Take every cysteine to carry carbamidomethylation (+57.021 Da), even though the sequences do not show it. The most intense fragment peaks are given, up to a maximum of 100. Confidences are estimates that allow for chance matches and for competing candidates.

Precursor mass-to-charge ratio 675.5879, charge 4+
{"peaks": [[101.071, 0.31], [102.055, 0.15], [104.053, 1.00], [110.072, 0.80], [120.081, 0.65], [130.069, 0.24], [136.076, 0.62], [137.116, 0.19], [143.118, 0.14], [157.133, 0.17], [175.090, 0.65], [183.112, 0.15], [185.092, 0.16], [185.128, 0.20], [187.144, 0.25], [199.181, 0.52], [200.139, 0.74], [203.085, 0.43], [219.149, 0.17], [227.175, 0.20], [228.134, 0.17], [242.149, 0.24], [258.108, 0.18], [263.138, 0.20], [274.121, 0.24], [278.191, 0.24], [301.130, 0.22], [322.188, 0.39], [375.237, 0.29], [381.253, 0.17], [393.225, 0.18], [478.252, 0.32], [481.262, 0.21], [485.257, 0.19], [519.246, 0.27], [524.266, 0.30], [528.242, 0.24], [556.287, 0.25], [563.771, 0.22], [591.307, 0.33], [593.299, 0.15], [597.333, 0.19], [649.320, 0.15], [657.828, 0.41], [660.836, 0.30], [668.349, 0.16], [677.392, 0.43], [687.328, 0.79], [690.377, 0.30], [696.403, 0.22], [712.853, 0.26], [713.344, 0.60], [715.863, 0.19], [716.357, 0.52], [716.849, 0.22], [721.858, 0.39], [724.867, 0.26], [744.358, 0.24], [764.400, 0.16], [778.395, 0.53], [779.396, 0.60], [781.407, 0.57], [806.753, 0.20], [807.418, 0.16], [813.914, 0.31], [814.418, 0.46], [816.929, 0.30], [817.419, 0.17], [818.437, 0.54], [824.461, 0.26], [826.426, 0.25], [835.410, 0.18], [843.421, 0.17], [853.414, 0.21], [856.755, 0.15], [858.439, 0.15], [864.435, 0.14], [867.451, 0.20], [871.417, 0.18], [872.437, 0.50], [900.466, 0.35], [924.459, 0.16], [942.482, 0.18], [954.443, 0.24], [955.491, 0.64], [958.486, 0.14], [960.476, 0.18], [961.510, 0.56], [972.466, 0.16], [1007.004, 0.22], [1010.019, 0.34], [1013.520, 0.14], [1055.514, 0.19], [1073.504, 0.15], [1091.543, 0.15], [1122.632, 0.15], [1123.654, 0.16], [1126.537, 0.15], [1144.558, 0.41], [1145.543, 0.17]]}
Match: MAALHYPSTTALQEMVHQVTDLSR, 99%
Elemental formula: C116H187N33O37S2; Calculated mass: 2698.3207 Da; Precursor error: +0.7 ppm; Explained intensity: 56%; Cleavages seen: 18 of 23; Source protein: Enhancer of filamentation 1 (NEDD9, Q14511); Protein positions: 796-819; Organism: Homo sapiens; Residues the ladder does not order: L4-H5, M15-V16, T20-D21, L22-R24
Peak labels: imm Q 101.07, imm E 102.06, imm M 104.05, imm H 110.07, imm Y 136.08, int AL-CO 157.13, a2+ 175.09, int PS 185.09, int AL 185.13, int QV-CO 200.14, b2+ 203.09, int QV 228.13, int LQ 242.15, int QE 258.11, b3+ 274.12, int HY 301.13, int ALH 322.19, y3+ 375.24, int AALH 393.23, y8++ 478.25, b5+ 524.27, b10-H2O++ 528.24, b11-H2O++ 563.77, y5+ 591.31, y10++ 593.30, y11-NH3++ 649.32, y11++ 657.83, b6+ 687.33, y6+ 690.38, y12-H2O++ 712.85, y12-NH3++ 713.34, y12++ 721.86, y13++ 778.40, y14++ 813.91, y14++ 13C 814.42, y7+ 818.44, a8+ 843.42, b8-H2O+ 853.41, y23+++ 856.76, y15++ 864.44, b8+ 871.42, b9-H2O+ 954.44, y8+ 955.49, y17++ 958.49, b9+ 972.47, y18++ 1007.00, b10-H2O+ 1055.51, b10+ 1073.50, b11-H2O+ 1126.54, b11+ 1144.56

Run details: Sample: Homo sapiens. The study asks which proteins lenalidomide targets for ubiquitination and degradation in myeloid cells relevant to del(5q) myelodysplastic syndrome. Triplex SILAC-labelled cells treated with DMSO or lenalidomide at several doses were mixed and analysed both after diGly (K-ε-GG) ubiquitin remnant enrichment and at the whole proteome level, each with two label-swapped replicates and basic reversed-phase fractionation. Sample conditions: extract: whole proteome; method: triplex SILAC (light/medium/heavy), basic reversed-phase fractionation, Q Exactive; silac mix: light lenalidomide 1 uM, medium lenalidomide 10 uM, heavy DMSO; fraction: 04. The peptides result from digestion with trypsin. Dissociation method: HCD.